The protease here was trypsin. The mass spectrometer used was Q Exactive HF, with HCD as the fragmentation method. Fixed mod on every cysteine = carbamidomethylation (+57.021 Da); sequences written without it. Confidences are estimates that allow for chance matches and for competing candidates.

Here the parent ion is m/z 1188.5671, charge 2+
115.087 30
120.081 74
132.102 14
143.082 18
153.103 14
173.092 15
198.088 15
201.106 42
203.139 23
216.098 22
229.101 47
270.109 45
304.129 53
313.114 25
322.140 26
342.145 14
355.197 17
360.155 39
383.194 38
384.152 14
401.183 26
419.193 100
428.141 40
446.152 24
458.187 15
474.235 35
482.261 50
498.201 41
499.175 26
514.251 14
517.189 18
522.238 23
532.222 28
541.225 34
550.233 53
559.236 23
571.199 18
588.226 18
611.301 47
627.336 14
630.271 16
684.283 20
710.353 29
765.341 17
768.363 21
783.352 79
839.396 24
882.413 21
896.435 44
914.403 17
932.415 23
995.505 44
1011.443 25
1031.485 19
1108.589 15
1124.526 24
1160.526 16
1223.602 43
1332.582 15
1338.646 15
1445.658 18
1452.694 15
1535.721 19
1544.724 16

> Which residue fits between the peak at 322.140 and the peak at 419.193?
The gap comes to 97.053. The residue that fits is proline (P), residue mass 97.053.

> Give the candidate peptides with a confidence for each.
SSFPMPGDIVEGDIVLDDNTAAL (prob. 99%)

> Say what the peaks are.
120.081: immonium F, 132.102: y1, 203.139: y2, 270.109: internal-PGD, 304.129: b3-H2O, 322.140: b3, 383.194: internal-PGDI, 401.183: b4-H2O, 419.193: b4, 446.152: internal-DDNT, 458.187: internal-LDDN, 482.261: internal-PGDIV, 498.201: internal-PMPGD, 522.238: a5, 532.222: b5-H2O, 550.233: b5, 611.301: internal-PGDIVE, 914.403: b9-H2O, 932.415: b9, 1031.485: b10, 1160.526: b11, 1332.582: b13, 1445.658: b14, 1544.724: b15

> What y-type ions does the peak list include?
y1 and y2.